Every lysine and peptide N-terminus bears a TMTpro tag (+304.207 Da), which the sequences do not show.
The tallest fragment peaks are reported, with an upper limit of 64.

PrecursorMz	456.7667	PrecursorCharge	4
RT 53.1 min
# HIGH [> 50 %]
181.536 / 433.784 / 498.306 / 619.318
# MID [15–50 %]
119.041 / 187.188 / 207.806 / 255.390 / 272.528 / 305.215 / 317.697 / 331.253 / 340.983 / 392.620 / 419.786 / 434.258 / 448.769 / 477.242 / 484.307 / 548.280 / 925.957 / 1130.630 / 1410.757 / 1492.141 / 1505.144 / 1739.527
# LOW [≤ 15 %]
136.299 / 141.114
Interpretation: EKEPIAASTNR
Reliability: 0.99
Monoisotopic mass: 1823.0398 Da; Bonds covered: 6 of 10; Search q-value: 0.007; Protein match: Spectrin alpha chain, non-erythrocytic 1 (Sptan1, P16546); Protein positions: 802-812; Order taken from the database: P4-I5, S8-R11
Ion assignments:
477.242,y(4)
548.280,y(5)
619.318,y(6)
434.258,b(1)
433.784,b(2)²⁺
498.306,b(3)²⁺
305.215,tag ion

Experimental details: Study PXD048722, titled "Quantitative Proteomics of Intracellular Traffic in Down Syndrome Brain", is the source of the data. This sample is of Mus musculus origin. Sample conditions: strain: Ts65Dn x B6C3F1 offspring; material: cerebral cortex synaptic fraction; extract: Triton-insoluble synaptic fraction. Enzyme used for proteolysis: trypsin. These spectra were measured on Orbitrap Fusion.